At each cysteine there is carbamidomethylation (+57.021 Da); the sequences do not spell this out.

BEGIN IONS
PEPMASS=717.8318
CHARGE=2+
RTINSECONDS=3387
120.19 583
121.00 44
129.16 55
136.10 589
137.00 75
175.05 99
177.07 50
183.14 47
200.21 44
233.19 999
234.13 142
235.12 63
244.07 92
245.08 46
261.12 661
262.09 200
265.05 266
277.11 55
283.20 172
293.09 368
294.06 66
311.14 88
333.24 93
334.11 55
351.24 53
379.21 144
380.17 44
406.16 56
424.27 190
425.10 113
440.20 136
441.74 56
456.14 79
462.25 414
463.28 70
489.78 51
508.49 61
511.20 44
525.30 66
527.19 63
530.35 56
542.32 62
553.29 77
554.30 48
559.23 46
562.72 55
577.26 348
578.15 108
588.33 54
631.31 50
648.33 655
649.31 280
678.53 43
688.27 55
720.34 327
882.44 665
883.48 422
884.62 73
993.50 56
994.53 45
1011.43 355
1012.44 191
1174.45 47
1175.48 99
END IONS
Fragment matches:
- y1, 175.05
- y3, 333.24
- y4, 462.25
- y5, 577.26
- y6, 648.33
- y8, 882.44
- y8++, 441.74
- y9, 1011.43
- y10, 1174.45
- b2, 261.12
- b3, 424.27
- b4, 553.29
- y5-H2O, 559.23
- y6-NH3, 631.31
- y9-H2O, 993.50
- b3-H2O, 406.16
- a2, 233.19
- a4, 525.30
- a5, 688.27
- y2-H2O or b2-NH3, 244.07
- Imm-F, 120.19
- Imm-Y, 136.10
- y4 isotope, 463.28
- y5 isotope, 578.15
- y6 isotope, 649.31
- y8 isotope, 883.48
- y9-H2O isotope, 994.53
- y9 isotope, 1012.44
Possible sequences:
1) LFYEYAADEASR - high, 99%
Mods: none | Formula: C65H91N15O22 | Mass error: +1.9 ppm | Explained intensity: 68% | Precursor neutral mass: 1433.649 Da | Order not fixed by the main ion series: L1-F2, Y5-A6, A10-S11

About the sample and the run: The study covers Rhizobium sp. Leaf68 and Sphingomonas sp. Leaf257. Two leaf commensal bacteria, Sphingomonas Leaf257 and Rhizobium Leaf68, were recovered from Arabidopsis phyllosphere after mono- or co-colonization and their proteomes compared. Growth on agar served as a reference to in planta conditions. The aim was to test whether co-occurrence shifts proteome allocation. Protease used: trypsin. Fragmentation was carried out by HCD, with Orbitrap Fusion as the instrument. MS2 resolution: low (0.5 m/z tolerance).